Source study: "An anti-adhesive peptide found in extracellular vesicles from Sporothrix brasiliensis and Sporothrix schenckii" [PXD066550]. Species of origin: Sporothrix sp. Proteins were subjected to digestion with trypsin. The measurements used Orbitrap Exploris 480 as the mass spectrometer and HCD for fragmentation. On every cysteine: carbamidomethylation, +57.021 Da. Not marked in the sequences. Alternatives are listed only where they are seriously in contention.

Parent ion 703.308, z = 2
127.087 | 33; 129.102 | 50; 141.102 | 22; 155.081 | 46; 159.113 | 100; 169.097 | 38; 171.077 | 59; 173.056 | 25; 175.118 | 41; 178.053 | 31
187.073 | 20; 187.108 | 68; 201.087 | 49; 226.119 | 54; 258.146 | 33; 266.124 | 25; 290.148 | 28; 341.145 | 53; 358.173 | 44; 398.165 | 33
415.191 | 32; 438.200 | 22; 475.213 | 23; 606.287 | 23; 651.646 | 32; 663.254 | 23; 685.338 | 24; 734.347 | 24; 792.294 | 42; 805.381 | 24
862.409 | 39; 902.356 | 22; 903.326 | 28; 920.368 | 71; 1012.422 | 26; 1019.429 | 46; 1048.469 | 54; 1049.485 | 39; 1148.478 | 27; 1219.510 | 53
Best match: SVAEVQEEEDDR (99%)
Formula: C55H88N16O27
Share of listed intensity explained: 44%
Stretches of unproven order: S1-V2, E8-D10
Labelled peaks: 175.12 [y1], 290.15 [y2], 663.25 [y5], 792.29 [y6], 920.37 [y7], 1019.43 [y8], 1148.48 [y9], 1219.51 [y10], 187.11 [b2], 258.15 [b3], 902.36 [y7-H2O], 903.33 [y7-NH3], 169.10 [b2-H2O], 159.11 [a2], 201.09 [int(AE)]